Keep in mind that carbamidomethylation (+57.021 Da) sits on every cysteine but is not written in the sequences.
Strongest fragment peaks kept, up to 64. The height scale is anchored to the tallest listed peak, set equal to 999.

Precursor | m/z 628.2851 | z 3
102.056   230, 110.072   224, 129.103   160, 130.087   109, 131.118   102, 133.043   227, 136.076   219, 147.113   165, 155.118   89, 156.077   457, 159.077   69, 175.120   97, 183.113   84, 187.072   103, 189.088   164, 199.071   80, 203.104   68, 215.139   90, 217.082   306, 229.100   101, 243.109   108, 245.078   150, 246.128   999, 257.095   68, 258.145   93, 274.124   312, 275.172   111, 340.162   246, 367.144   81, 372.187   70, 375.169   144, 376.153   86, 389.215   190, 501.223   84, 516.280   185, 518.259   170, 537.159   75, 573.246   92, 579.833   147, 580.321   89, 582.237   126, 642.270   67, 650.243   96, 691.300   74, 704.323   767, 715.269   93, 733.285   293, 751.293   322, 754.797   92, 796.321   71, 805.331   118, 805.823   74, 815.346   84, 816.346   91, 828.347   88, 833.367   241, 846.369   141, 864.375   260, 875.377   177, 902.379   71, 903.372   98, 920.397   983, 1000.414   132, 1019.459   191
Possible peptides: {"LCSSSDTLVSEGEENQK": 0.99}
Modifications: only the fixed ones
Formula: C74H123N21O34S
Monoisotopic mass: 1881.8262 Da
Precursor error: +3.9 ppm
Backbone bonds with an ion: 11 of 16
Protein match: Protein FAM83B (FAM83B, Q5T0W9)
Residues: 800-816
Organism: Homo sapiens
Measured neutral mass: 1881.833 Da
Annotated peaks:
102.056   230 = imm(E), 110.072   224 = ?, 129.103   160 = y1-H2O+, 130.087   109 = y1-NH3+, 131.118   102 = ?, 133.043   227 = imm(C(cam)), 136.076   219 = ?, 147.113   165 = y1+, 155.118   89 = ?, 156.077   457 = ?, 159.077   69 = internal EG-CO, 175.120   97 = ?, 183.113   84 = ?, 187.072   103 = internal EG, 189.088   164 = internal DT-CO, 199.071   80 = internal DT-H2O, 203.104   68 = ?, 215.139   90 = internal TL, 217.082   306 = internal DT, 229.100   101 = ?, 243.109   108 = internal NQ, 245.078   150 = ?, 246.128   999 = a2+, 257.095   68 = ?, 258.145   93 = y2-NH3+, 274.124   312 = b2+, 275.172   111 = y2+, 340.162   246 = ?, 367.144   81 = ?, 372.187   70 = y3-NH3+, 375.169   144 = ?, 376.153   86 = ?, 389.215   190 = y3+, 501.223   84 = ?, 516.280   185 = ?, 518.259   170 = y4+, 537.159   75 = ?, 573.246   92 = ?, 579.833   147 = ?, 580.321   89 = ?, 582.237   126 = ?, 642.270   67 = ?, 650.243   96 = b6+, 691.300   74 = ?, 704.323   767 = y6+, 715.269   93 = ?, 733.285   293 = b7-H2O+, 751.293   322 = b7+, 754.797   92 = ?, 796.321   71 = ?, 805.331   118 = ?, 805.823   74 = ?, 815.346   84 = y7-H2O+, 816.346   91 = y7-NH3+, 828.347   88 = ?, 833.367   241 = y7+, 846.369   141 = b8-H2O+, 864.375   260 = b8+, 875.377   177 = ?, 902.379   71 = y8-H2O+, 903.372   98 = y8-NH3+, 920.397   983 = y8+, 1000.414   132 = ?, 1019.459   191 = y9+

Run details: The sample was taken from Homo sapiens. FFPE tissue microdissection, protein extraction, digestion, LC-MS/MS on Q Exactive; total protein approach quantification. Experimental condition: material: colorectal tissue, microdissected cells (FFPE); clinical group: adenoma. The sample was digested using trypsin. Fragmented by HCD.